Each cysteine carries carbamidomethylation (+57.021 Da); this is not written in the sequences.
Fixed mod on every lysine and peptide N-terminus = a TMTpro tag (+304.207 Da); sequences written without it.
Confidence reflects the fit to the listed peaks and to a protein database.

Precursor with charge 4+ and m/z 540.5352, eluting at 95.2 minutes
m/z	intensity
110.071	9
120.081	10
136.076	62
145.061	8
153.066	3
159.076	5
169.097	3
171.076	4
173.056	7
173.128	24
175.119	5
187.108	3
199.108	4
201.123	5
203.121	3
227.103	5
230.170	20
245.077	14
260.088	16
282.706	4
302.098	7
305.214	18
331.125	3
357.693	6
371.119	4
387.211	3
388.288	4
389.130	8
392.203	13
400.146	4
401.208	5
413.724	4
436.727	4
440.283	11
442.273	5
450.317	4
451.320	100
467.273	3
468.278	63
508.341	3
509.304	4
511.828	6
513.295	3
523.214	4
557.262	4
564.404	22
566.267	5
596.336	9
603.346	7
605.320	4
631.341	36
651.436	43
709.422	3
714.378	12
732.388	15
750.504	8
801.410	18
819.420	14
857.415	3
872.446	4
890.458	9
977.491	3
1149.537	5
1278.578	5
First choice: YYTSASGDEMVSLK
Probability: 0.99
Modifications: only the fixed ones | Theoretical neutral mass: 2158.1113 Da | Error: +0.2 ppm | Explained intensity: 77% | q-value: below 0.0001 | From protein: Heat shock protein HSP 90-alpha (HSP90AA1, P07900) | Location: 465-478 | Taxon: Homo sapiens | Measured neutral mass: 2158.112 Da | Order not fixed by the main ion series: G7-D8
Matched peaks: {"y1": 451.320, "b1": 468.278, "immonium Y": 136.076, "y3": 651.436, "b2": 631.341, "internal-SL-28": 173.128, "y2": 564.404, "b4-18": 801.410, "whole tag": 305.214, "internal-SGD": 260.088, "b3": 732.388, "b4": 819.420, "internal-DE": 245.077, "y11^2+": 714.378, "a1": 440.283, "b5": 890.458, "internal-SGDE": 389.130, "y4": 750.504, "internal-SG": 145.061, "internal-GD": 173.056, "internal-GDE": 302.098, "a2": 603.346, "b9": 1278.578, "b8": 1149.537, "internal-SA": 159.076, "internal-SL": 201.123, "b5-18": 872.446, "y2^2+": 282.706, "internal-VS-18": 169.097, "internal-ASGD": 331.125, "b6": 977.491, "internal-VS": 187.108}

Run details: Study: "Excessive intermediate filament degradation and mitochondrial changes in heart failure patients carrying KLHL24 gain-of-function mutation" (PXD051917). Derived from Homo sapiens. Digest: trypsin. Instrument = Orbitrap Exploris 480; fragmentation = HCD.